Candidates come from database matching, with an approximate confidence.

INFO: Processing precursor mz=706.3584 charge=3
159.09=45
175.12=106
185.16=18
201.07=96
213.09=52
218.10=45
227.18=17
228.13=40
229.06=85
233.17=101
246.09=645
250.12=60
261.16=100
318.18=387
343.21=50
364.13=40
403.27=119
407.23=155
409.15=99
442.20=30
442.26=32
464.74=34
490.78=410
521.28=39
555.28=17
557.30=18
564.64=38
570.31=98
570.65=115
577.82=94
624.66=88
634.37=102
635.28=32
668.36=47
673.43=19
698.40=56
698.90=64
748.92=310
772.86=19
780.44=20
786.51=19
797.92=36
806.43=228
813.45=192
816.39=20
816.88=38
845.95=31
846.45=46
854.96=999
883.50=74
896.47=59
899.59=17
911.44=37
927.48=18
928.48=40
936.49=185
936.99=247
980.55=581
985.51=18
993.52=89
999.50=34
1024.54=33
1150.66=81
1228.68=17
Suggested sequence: MNYPDTQLLIDGAWRPAR
Certainty: high, 99%
Modifications: none
Explained intensity: 65%
Bonds covered: 13 of 17
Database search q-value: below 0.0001
Source protein: Succinate semialdehyde dehydrogenase (Pden_4416, A1BAD6)
Measured neutral mass: 2116.053 Da
Order not fixed by the main ion series: G12-R15, P16-A17
Assigned peaks: 159.09 is imm. W | 175.12 is y1 | 213.09 is internal PD | 218.10 is a2 | 227.18 is internal LL | 229.06 is b2-NH3 | 246.09 is b2 | 343.21 is y3 | 407.23 is y7++ | 409.15 is b3 | 442.20 is internal PDTQ | 464.74 is y8++ | 521.28 is y9++ | 555.28 is internal PDTQL | 570.31 is y15+++ | 570.65 is y15+++ M+1 | 577.82 is y10++ | 624.66 is y16+++ | 634.37 is y11++ | 668.36 is y5-NH3 | 698.40 is y12++ | 698.90 is y12++ M+1 | 748.92 is y13++ | 797.92 is y14-NH3++ | 806.43 is y14++ | 813.45 is y7 | 845.95 is y15-H2O++ | 846.45 is y15-NH3++ | 854.96 is y15++ | 911.44 is y8-NH3 | 927.48 is y16-H2O++ | 928.48 is y8 | 936.49 is y16++ | 936.99 is y16++ M+1 | 993.52 is y17++ | 1024.54 is y9-NH3
Probably co-isolated: IFGLPPEQVAAIR (2+, m/z 705.91): 261.16 is b2 | 318.18 is b3 | 883.50 is y8 | 980.55 is y9 | 1150.66 is y11

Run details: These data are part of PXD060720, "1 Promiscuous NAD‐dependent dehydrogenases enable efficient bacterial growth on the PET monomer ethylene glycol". Origin (species): Paracoccus denitrificans SD1. The study asks which enzymes let Paracoccus denitrificans grow on the PET monomer ethylene glycol. Label-free whole-cell proteomics compared cells grown on ethylene glycol with cells grown on glyoxylate, and also profiled laboratory-evolved strains grown on ethylene glycol. Experimental condition: material: cells. Digest: trypsin. Spectra were acquired by HCD fragmentation; the instrument was Orbitrap Exploris 480.